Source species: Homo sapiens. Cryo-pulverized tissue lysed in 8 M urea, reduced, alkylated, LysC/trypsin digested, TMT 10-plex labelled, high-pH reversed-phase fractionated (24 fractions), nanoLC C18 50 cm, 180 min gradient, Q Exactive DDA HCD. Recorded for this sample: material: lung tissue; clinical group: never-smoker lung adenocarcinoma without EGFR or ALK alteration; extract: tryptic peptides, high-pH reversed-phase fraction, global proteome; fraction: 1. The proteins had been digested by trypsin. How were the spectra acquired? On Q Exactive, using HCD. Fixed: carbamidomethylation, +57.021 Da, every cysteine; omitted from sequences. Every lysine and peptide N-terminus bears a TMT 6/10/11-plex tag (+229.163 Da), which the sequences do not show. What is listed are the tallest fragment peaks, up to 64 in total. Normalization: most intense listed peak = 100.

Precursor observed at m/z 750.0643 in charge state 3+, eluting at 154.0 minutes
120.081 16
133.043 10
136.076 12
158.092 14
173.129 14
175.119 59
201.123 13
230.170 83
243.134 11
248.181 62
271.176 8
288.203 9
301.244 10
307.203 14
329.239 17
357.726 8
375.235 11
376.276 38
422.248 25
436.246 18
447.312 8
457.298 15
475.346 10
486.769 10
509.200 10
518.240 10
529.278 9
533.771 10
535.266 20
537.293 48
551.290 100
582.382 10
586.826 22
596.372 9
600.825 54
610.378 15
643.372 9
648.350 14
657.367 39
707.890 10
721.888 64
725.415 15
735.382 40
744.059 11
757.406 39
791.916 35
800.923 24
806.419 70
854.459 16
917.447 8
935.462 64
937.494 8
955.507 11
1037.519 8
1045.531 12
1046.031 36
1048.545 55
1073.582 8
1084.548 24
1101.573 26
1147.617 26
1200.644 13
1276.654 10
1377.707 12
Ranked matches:
* VQREETEVLEASLCSLR	0.99
PTMs: only the fixed ones
Formula: C91[13C]4H163N26[15N]O33S
Mass error: -0.9 ppm
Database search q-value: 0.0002
Protein: Rab GTPase-binding effector protein 2 (RABEP2, Q9H5N1)
Position in protein: 469-485
Organism: Homo sapiens
Measured neutral mass: 2247.171 Da
Order taken from the database: none
Assignments:
120.081 16 none
133.043 10 Imm-C(cam)
136.076 12 none
158.092 14 y1-NH3
173.129 14 internal SL-CO
175.119 59 y1
201.123 13 internal SL
230.170 83 tag ion
243.134 11 internal LE
248.181 62 none
271.176 8 y2-NH3
288.203 9 y2
301.244 10 a1
307.203 14 b3^2
329.239 17 b1
357.726 8 none
375.235 11 y3
376.276 38 none
422.248 25 none
436.246 18 b5^2
447.312 8 none
457.298 15 b2
475.346 10 none
486.769 10 b6^2
509.200 10 none
518.240 10 y4-NH3
529.278 9 none
533.771 10 none
535.266 20 y4
537.293 48 none
551.290 100 b7^2
582.382 10 none
586.826 22 none
596.372 9 b3-NH3
600.825 54 b8^2
610.378 15 none
643.372 9 none
648.350 14 y5
657.367 39 b9^2
707.890 10 none
721.888 64 b10^2
725.415 15 b4-NH3
735.382 40 y6
744.059 11 precursor-H2O^3
757.406 39 b11^2
791.916 35 b12-H2O^2
800.923 24 b12^2
806.419 70 y7
854.459 16 b5-NH3
917.447 8 y8-H2O
935.462 64 y8
937.494 8 none
955.507 11 b6-NH3
1037.519 8 none
1045.531 12 none
1046.031 36 none
1048.545 55 y9
1073.582 8 a7
1084.548 24 b7-NH3
1101.573 26 b7
1147.617 26 y10
1200.644 13 b8
1276.654 10 y11
1377.707 12 y12